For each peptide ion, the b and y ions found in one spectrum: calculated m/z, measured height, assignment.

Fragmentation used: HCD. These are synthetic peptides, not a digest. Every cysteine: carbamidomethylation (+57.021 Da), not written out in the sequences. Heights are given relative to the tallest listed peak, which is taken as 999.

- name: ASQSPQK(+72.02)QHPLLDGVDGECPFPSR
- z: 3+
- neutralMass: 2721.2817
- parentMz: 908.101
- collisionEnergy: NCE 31
mz, intensity, annotation
1773.877, 19, b16+
1559.781, 18, b14+
1502.760, 20, b13+
1231.076, 140, b22++
1175.068, 37, y20++
949.420, 159, y8+
780.394, 19, b14++
637.828, 145, b11++
603.325, 470, y5+
506.272, 42, y4+
471.220, 136, b5+
374.167, 999, b4+
359.204, 601, y3+
302.166, 126, y5++
287.135, 287, b3+
262.151, 110, y2+
175.119, 475, y1+
159.076, 289, b2+

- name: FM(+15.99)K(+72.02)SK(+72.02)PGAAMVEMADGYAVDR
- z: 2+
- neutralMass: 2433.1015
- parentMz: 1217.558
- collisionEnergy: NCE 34
mz, intensity, annotation
1939.889, 42, y18+
1652.741, 592, y16+
1427.629, 111, y13+
1356.592, 105, y12+
1225.552, 96, y11+
1126.483, 177, y10+
997.441, 156, y9+
866.400, 135, y8+
795.363, 129, y7+
778.348, 40, y15++
680.336, 999, y6+
582.259, 94, b4+
495.227, 255, b3+
460.251, 129, y4+
389.214, 82, y3+
295.111, 305, b2+
290.146, 83, y2+
175.119, 483, y1+

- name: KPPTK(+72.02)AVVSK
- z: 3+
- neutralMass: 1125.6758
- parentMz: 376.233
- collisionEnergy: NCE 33
mz, intensity, annotation
703.435, 35, y6+
695.409, 107, b6+
624.372, 125, b5+
503.319, 265, y5+
432.282, 229, y4+
424.255, 69, b4+
333.213, 488, y3+
312.689, 32, b5++
234.145, 999, y2+
226.155, 198, b2+
147.113, 376, y1+

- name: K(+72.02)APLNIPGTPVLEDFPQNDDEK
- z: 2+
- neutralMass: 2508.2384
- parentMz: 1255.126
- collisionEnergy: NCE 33
mz, intensity, annotation
1800.829, 571, y16+
1703.776, 42, y15+
1646.754, 42, y14+
1545.707, 333, y13+
1349.586, 166, y11+
1236.501, 131, y10+
1107.459, 191, y9+
992.432, 571, y8+
964.546, 39, b9+
957.460, 95, y17++
900.918, 92, y16++
845.364, 999, y7+
748.311, 51, y6+
709.424, 514, b6+
620.252, 136, y5+
596.340, 218, b5+
506.209, 60, y4+
482.297, 126, b4+
391.182, 54, y3+
369.213, 218, b3+
276.155, 77, y2+
272.160, 296, b2+
147.113, 63, y1+

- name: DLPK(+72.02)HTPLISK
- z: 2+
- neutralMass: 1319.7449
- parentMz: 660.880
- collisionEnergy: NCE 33
mz, intensity, annotation
1092.641, 300, y9+
1087.615, 37, b9+
995.588, 100, y8+
974.531, 83, b8+
795.472, 289, y7+
764.394, 124, b6+
663.346, 31, b5+
658.413, 170, y6+
603.366, 92, y10++
557.366, 304, y5+
546.824, 999, y9++
526.287, 27, b4+
498.298, 82, y8++
487.769, 17, b8++
460.313, 16, y4+
347.229, 147, y3+
234.145, 505, y2+
229.118, 123, b2+
147.113, 208, y1+

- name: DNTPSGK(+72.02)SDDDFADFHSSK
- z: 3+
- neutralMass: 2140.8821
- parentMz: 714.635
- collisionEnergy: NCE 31
mz, intensity, annotation
1714.719, 93, y15+
1627.687, 17, y14+
1370.550, 220, y12+
1283.517, 92, y11+
1168.491, 137, y10+
1053.464, 110, y9+
938.437, 146, y8+
906.390, 775, y16++
859.379, 101, b8+
857.863, 369, y15++
814.347, 148, y14++
791.368, 516, y7+
720.331, 139, y6+
605.304, 141, y5+
572.231, 27, b6+
515.210, 40, b5+
469.722, 67, y8++
428.178, 176, b4+
396.188, 172, y7++
360.669, 118, y6++
331.125, 299, b3+
321.177, 167, y3+
234.145, 245, y2+
230.077, 999, b2+
161.092, 34, y3++
147.113, 386, y1+

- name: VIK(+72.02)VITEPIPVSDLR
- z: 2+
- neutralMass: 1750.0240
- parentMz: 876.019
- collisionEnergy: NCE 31
mz, intensity, annotation
1538.879, 117, y13+
1338.763, 323, y12+
1239.694, 717, y11+
1126.610, 223, y10+
1025.563, 212, y9+
896.520, 698, y8+
799.467, 18, y7+
686.383, 221, y6+
625.428, 192, b5+
512.344, 126, b4+
413.276, 999, b3+
288.203, 312, y2+
213.160, 22, b2+
175.119, 124, y1+

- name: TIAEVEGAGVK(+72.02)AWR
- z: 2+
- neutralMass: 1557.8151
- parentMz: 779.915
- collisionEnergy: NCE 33
mz, intensity, annotation
1344.691, 181, y12+
1144.611, 134, y10+
1045.542, 483, y9+
916.500, 406, y8+
859.478, 84, y7+
788.441, 137, y6+
771.388, 883, b8+
286.176, 106, b3+
215.139, 376, b2+
175.119, 999, y1+

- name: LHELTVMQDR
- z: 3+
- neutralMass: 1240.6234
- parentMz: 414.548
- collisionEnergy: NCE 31
mz, intensity, annotation
824.433, 27, b7+
693.393, 237, b6+
648.313, 187, y5+
594.325, 214, b5+
564.777, 22, y9++
549.245, 968, y4+
534.263, 95, b9++
496.247, 5, y8++
493.277, 149, b4+
418.204, 999, y3+
380.193, 297, b3+
297.666, 8, b5++
290.146, 148, y2+
251.150, 342, b2+
247.142, 3, b4++
209.606, 8, y3++
175.119, 669, y1+

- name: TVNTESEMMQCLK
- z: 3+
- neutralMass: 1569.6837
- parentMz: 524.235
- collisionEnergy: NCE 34
mz, intensity, annotation
420.228, 653, y3+
260.197, 252, y2+
201.123, 189, b2+
147.113, 999, y1+